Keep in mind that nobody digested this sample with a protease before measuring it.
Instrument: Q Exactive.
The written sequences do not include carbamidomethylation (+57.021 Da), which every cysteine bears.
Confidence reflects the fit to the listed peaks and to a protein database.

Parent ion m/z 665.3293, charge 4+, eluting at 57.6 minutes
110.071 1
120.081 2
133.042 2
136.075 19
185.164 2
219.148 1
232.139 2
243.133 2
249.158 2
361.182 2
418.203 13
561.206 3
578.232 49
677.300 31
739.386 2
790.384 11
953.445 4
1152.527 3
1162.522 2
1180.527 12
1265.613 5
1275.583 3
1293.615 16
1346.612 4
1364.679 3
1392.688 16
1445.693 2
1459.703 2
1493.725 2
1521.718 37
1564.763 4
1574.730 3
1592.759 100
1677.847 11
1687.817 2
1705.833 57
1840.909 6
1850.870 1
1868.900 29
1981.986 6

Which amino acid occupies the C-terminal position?
Glycine, G.

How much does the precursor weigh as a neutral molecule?
2657.288 Da, obtained as 4 × (m/z − 1.00728).

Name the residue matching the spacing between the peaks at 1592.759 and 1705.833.
The two peaks differ by 113.074; this matches leucine or isoleucine (L/I), residue mass 113.084.

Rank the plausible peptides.
FVNQHLCGSHLVEALYLVCGERG, 99%

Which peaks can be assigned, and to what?
b14 = 1592.759, b15 = 1705.833, y5 = 578.232, b13 = 1521.718, y6 = 677.300, b16 = 1868.900, imm(Y) = 136.075, b11 = 1293.615, b12 = 1392.688, y4 = 418.203, b10 = 1180.527, y7 = 790.384, a15 = 1677.847, a16 = 1840.909, b17 = 1981.986, a11 = 1265.613, a14 = 1564.763, y8 = 953.445, a10 = 1152.527, a12 = 1364.679, y5-NH3 = 561.206, imm(C(cam)) = 133.042, a13 = 1493.725, b10-H2O = 1162.522, imm(F) = 120.081, b15-H2O = 1687.817, b6 = 739.386, y2 = 232.139, b3 = 361.182, imm(H) = 110.071, a2 = 219.148

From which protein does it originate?
Insulin, isoform 2 (INS-IGF2, F8WCM5, Homo sapiens), residues 25 to 47 (shared; other genes: 1).

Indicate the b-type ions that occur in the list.
b3, b6, b10, b11, b12, b13, b14, b15, b16 and b17.

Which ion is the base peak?
Identity of m/z 1592.759: b14 - the first 14 residues (FVNQHLCGSHLVEA), charge 1+.

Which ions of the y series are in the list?
y2, y4, y5, y6, y7 and y8.